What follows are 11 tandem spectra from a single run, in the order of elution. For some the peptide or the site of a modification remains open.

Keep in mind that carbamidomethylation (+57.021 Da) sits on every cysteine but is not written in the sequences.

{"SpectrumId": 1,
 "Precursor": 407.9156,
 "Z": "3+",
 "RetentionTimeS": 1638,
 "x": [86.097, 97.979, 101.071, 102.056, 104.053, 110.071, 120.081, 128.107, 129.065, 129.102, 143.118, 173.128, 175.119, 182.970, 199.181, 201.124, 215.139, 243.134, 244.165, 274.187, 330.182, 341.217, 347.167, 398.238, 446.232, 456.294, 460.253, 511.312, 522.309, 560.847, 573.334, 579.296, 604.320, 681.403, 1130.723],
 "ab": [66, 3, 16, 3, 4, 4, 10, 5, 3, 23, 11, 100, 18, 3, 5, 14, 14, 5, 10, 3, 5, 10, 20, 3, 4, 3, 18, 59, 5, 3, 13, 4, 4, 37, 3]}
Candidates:
#1 TVSLRVPAGPPK	90%
Theoretical neutral mass: 1220.7241 Da
Backbone bonds with an ion: 5 of 11
Organism: Caulobacter vibrioides
What each peak is:
y2	244.165
y3	341.217
y4	398.238
y10^2	511.312
y11^2	560.847
b2	201.124
y1-H2O	129.102
a2	173.128
internal AG-CO	101.071
internal AG	129.065
internal VSLR	456.294
imm. L/I	86.097

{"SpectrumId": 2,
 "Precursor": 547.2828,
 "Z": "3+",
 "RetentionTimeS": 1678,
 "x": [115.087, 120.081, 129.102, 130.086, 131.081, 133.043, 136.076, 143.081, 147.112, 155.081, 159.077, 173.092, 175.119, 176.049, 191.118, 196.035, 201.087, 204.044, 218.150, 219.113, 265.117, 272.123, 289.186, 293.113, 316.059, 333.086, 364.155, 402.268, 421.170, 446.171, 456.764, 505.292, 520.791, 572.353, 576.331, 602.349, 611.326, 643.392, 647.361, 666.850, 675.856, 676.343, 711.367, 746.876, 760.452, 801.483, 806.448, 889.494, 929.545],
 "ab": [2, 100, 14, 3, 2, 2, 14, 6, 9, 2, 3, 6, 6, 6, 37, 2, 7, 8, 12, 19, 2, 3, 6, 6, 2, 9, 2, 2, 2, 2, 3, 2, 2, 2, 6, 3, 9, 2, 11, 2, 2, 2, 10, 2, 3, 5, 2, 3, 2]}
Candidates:
#1 FAAEYEQAKAELAAK	99%
Theoretical neutral mass: 1638.8253 Da
Backbone bonds with an ion: 11 of 14
Organism: Caulobacter vibrioides
What each peak is:
y1	147.112
y2	218.150
y3	289.186
y4	402.268
y6	602.349
y8	801.483
y9	929.545
y11^2	611.326
y12^2	675.856
y13^2	711.367
y14^2	746.876
b2	219.113
y1-H2O	129.102
y1-NH3	130.086
y9-NH3^2	456.764
y10-H2O^2	520.791
y12-H2O^2	666.850
a2	191.118
internal AA-CO	115.087
internal AA	143.081
internal AE-CO	173.092
internal AE	201.087
internal EY-CO	265.117
internal AAE	272.123
internal EY	293.113
internal YEQ	421.170
imm. F	120.081
imm. Y	136.076

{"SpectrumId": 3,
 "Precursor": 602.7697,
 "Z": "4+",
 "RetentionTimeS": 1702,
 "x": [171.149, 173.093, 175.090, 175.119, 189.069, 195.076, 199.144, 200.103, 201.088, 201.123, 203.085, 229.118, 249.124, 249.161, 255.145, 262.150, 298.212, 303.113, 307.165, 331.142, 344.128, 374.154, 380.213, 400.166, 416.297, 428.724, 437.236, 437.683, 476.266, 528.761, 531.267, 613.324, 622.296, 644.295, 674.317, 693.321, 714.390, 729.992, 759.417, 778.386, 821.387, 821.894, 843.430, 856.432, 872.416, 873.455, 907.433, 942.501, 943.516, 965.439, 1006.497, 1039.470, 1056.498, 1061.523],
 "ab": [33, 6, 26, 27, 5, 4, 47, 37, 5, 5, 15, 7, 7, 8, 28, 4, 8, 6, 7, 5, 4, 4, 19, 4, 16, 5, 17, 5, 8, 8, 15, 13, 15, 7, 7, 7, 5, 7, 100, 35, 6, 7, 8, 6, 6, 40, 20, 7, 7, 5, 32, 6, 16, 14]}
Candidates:
#1 MAEFGACHRYEPSGAMHGIMR	90%
Theoretical neutral mass: 2407.0442 Da
Backbone bonds with an ion: 8 of 20
Organism: Caulobacter vibrioides
What each peak is:
y1	175.119
y4	476.266
y5	613.324
y5^2	307.165
y8	872.416
y10	1056.498
y10^2	528.761
y14^2	821.387
y17^2	965.439
b2	203.085
y10-NH3	1039.470
a2	175.090
y14^2 iso1	821.894
Another precursor seems to contribute: VVVEGVNM[Oxidation]VSR [z=2] - b2 199.144, y2 262.150, b3 298.212, y5 622.296, y7 778.386, y8 907.433, y9 1006.497

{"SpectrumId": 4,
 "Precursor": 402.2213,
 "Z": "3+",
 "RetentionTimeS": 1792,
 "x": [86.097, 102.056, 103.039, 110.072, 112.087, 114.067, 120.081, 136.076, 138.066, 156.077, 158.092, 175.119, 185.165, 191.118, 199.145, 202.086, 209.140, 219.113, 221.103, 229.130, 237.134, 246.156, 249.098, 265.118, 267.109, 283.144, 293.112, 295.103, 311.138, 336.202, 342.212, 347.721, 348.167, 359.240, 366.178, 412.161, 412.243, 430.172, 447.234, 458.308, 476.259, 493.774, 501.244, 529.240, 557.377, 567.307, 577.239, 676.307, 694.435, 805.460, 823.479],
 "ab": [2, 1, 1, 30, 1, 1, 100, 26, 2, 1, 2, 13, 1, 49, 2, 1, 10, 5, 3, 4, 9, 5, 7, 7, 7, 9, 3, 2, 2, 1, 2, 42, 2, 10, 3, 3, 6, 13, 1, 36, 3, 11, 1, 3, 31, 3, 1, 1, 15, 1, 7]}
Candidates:
#1 AFYEHVVIAR	99%
Theoretical neutral mass: 1203.6400 Da
Backbone bonds with an ion: 9 of 9
Organism: Caulobacter vibrioides
What each peak is:
y1	175.119
y2	246.156
y3	359.240
y4	458.308
y5	557.377
y6	694.435
y6^2	347.721
y7	823.479
y7^2	412.243
y8^2	493.774
y9^2	567.307
b2	219.113
y1-NH3	158.092
y2-NH3	229.130
y3-NH3	342.212
y7-H2O	805.460
a2	191.118
internal VV	199.145
internal HV-CO	209.140
internal HV	237.134
internal EH-H2O	249.098
internal YE-CO	265.118
internal EH	267.109
internal FY-CO	283.144
internal YE	293.112
internal FY	311.138
internal HVV	336.202
internal EHV-H2O	348.167
internal EHV	366.178
internal YEH-H2O	412.161
internal YEH	430.172
internal YEHV	529.240
internal FYEH	577.239
imm. L/I	86.097
imm. E	102.056
imm. H	110.072
imm. R-NH3	112.087
imm. F	120.081
imm. Y	136.076

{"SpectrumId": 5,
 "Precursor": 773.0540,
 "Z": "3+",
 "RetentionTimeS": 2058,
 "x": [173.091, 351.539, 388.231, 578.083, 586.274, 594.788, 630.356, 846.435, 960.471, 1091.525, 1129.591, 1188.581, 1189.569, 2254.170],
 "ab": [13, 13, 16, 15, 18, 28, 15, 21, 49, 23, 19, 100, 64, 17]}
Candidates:
#1 TADNKTLTVNAPMNSEELVNR	90%
Theoretical neutral mass: 2316.1380 Da
Backbone bonds with an ion: 7 of 20
Organism: Caulobacter vibrioides
What each peak is:
y3	388.231
y5	630.356
y7	846.435
y8	960.471
y9	1091.525
y10	1188.581
y10^2	594.788
b2	173.091
b11	1129.591
y10-NH3^2	586.274

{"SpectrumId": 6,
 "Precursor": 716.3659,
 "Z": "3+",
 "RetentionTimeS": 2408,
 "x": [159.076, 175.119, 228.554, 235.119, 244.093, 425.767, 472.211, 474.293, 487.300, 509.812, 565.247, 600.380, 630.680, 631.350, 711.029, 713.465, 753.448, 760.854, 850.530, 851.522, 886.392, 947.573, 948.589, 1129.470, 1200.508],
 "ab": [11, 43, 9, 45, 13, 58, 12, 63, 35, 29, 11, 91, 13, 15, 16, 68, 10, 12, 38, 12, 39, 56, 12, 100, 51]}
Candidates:
#1 DAERLDADGADAPHLIQLAR	90%
Theoretical neutral mass: 2146.0767 Da
Backbone bonds with an ion: 9 of 19
Organism: Caulobacter vibrioides
What each peak is:
y1	175.119
y4	487.300
y5	600.380
y6	713.465
y7	850.530
y7^2	425.767
y8	947.573
y8^2	474.293
y9^2	509.812
y12^2	631.350
b4	472.211
b8	886.392
b11	1129.470
b11^2	565.247
b12	1200.508
a2	159.076
internal PH	235.119
internal ADG	244.093

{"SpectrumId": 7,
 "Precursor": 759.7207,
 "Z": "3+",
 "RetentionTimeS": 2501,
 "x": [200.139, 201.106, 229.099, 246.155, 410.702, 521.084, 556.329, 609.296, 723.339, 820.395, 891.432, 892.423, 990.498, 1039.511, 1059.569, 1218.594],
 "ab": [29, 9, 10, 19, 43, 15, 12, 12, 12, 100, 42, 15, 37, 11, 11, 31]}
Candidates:
#1 AKWGLPKDYPMVAPNYAEAR	90%
Theoretical neutral mass: 2276.1412 Da
Backbone bonds with an ion: 9 of 19
Organism: Caulobacter vibrioides
What each peak is:
y2	246.155
y5	609.296
y6	723.339
y7	820.395
y7^2	410.702
y8	891.432
y9	990.498
y11	1218.594
y18^2	1039.511
b2	200.139
b5	556.329
b9	1059.569
internal PM-CO	201.106
internal PM	229.099

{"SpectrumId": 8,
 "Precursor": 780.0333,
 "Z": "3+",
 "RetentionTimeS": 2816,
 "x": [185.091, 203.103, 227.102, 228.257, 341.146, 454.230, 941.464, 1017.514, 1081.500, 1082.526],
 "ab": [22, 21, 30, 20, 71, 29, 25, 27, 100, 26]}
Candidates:
#1 ETPENLWVKCPDTGEM[Oxidation]IFR	60%
What each peak is:
y9	1081.500
y15^2	941.464
a2	203.103
internal PEN	341.146
internal PENL	454.230

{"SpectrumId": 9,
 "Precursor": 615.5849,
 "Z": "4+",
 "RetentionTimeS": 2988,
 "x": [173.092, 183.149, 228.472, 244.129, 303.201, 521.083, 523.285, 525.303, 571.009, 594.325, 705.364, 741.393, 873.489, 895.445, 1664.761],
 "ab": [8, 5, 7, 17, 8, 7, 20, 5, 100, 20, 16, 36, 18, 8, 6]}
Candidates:
#1 AAMTHVNAVSIKDAPIVFAGYGVK	90%
Theoretical neutral mass: 2458.3043 Da
Backbone bonds with an ion: 6 of 23
Organism: Caulobacter vibrioides
What each peak is:
y3	303.201
y5	523.285
y6	594.325
y7	741.393
b9	895.445
b14^2	705.364

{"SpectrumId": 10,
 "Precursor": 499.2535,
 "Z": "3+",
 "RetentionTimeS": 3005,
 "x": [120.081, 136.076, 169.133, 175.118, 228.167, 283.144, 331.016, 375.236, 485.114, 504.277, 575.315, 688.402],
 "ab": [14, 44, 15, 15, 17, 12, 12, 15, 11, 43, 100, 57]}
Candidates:
#1 YFDGEPVIAEISR	90%
Theoretical neutral mass: 1494.7355 Da
Backbone bonds with an ion: 5 of 12
Organism: Caulobacter vibrioides
What each peak is:
y1	175.118
y3	375.236
y4	504.277
y5	575.315
y6	688.402
a2	283.144
imm. F	120.081
imm. Y	136.076

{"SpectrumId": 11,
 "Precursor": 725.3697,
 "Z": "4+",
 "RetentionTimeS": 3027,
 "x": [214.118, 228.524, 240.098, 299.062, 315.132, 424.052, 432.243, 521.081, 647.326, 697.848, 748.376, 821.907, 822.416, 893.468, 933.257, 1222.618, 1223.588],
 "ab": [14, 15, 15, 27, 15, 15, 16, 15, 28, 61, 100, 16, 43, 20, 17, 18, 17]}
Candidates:
#1 AAAENLKTTVEQFTTASNQAFKDGVEK	90%
Theoretical neutral mass: 2897.4407 Da
Backbone bonds with an ion: 8 of 26
Organism: Caulobacter vibrioides
What each peak is:
y4	432.243
y8	893.468
y11	1222.618
y12^2	647.326
y13^2	697.848
y14^2	748.376
y15^2	821.907
b3	214.118
internal AEN	315.132

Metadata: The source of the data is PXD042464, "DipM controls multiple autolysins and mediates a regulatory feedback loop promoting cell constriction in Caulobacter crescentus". Source organism: Caulobacter vibrioides. Formaldehyde-crosslinked cells grown in M2G with xylose were lysed (French press, Triton X-100), anti-FLAG magnetic bead pull-down, on-bead trypsin digestion, C18 cleanup, LC-MS/MS on Q Exactive Plus. Sample details: strain: NA1000 derivative; material: cells; extract: anti-FLAG co-immunoprecipitation after formaldehyde crosslinking. Proteolysis: trypsin. The instrument was Q Exactive Plus, and the fragmentation method was HCD.